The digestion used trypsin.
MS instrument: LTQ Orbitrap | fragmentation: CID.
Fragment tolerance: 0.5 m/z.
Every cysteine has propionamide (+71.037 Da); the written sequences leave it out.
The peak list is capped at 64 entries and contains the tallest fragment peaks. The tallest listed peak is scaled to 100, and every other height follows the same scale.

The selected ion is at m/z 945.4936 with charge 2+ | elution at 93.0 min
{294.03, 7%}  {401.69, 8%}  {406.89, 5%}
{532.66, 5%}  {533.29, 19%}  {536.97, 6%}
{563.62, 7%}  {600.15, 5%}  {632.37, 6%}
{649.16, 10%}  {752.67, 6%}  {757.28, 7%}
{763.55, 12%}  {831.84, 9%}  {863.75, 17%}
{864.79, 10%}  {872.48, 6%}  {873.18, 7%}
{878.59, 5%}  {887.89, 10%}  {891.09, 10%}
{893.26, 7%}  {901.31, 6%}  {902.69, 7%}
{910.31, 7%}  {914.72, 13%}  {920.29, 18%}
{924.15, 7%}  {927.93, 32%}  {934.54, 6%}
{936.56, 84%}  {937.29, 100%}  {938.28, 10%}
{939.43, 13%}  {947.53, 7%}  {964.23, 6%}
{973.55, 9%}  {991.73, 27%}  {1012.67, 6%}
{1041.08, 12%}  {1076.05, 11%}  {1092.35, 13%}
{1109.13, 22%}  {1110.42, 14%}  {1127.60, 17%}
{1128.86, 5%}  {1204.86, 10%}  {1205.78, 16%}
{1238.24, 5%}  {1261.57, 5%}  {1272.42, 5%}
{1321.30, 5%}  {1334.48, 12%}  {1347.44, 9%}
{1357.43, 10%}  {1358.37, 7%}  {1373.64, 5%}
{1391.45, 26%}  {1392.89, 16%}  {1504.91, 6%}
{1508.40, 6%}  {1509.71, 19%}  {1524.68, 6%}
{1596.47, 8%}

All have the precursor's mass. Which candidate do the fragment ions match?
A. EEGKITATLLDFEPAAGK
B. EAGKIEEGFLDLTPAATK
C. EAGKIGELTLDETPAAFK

Choice C (EAGKIGELTLDETPAAFK). Per candidate, the matched b and y ions number 2 for A, 5 for B and 16 for C.

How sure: confident, 99%
Annotation: 294.03: y2 | 533.29: y5 | 763.55: y7 or b15^2 | 878.59: y8 | 936.56: precursor-H2O^2 | 937.29: precursor-NH3^2 | 973.55: y9-H2O | 991.73: y9 | 1012.67: b10 | 1092.35: y10 | 1110.42: b11-NH3 | 1127.60: b11 | 1205.78: y11 | 1334.48: y12 | 1373.64: y13-H2O | 1504.91: y14